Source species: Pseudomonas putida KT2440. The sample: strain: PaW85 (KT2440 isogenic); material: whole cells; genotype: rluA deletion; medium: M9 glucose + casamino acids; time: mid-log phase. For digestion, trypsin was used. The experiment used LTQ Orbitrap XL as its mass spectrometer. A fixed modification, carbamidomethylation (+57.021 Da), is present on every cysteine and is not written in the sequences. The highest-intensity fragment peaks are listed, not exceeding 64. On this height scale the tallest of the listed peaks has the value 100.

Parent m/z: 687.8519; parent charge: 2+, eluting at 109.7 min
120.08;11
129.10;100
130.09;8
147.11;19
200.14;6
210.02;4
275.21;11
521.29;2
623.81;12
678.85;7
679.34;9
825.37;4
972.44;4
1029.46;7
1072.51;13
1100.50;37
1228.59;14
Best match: FADRFGMFGAKK (99%)
Chemical formula: C64H95N17O15S; Precursor mass error: -1.6 ppm; Matched intensity: 94%; Bonds covered: 6 of 11; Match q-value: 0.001; Protein: Large ribosomal subunit protein bL31 (rpmE, Q88CU3); Measured neutral mass: 1373.689 Da
Labelled peaks: 120.08 -> immonium F; 129.10 -> y1-H2O+; 130.09 -> y1-NH3+; 147.11 -> y1+; 200.14 -> internal-AK; 275.21 -> y2+; 521.29 -> y9++; 678.85 -> precursor-H2O++; 679.34 -> precursor-NH3++; 825.37 -> b7+; 972.44 -> b8+; 1029.46 -> b9+; 1072.51 -> a10+; 1100.50 -> b10+; 1228.59 -> b11+